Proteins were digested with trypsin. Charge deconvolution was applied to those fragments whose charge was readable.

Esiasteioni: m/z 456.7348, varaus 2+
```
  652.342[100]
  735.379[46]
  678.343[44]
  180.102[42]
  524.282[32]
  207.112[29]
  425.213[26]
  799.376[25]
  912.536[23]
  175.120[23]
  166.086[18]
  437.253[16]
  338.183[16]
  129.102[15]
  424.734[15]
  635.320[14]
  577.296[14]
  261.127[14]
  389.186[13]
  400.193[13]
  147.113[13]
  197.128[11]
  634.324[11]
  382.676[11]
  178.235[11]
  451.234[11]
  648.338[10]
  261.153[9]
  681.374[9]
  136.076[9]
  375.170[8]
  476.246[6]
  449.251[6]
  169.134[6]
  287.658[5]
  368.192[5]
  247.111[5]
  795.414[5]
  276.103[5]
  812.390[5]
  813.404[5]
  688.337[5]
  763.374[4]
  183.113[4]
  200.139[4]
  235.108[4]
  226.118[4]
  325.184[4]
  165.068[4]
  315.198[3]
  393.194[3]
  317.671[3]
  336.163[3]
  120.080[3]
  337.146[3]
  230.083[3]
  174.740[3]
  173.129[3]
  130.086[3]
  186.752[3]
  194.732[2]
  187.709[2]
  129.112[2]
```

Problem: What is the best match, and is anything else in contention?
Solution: {"IM(+15.99)QVYSR": "almost certain, 98%"}

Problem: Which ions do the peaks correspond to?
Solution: 175.12 [y1] | 425.21 [y3] | 524.28 [y4] | 652.34 [y5] | 799.38 [y6] | 400.19 [y6^2] | 261.13 [b2] | 389.19 [b3] | 634.32 [y5-18] | 635.32 [y5-17] | 317.67 [y5-18^2] | 735.38 [y6-64] | 368.19 [y6-64^2] | 197.13 [b2-64] | 424.73 [precursor-64^2] | 375.17 [internal M(+15.99)QV] | 136.08 [immonium Y]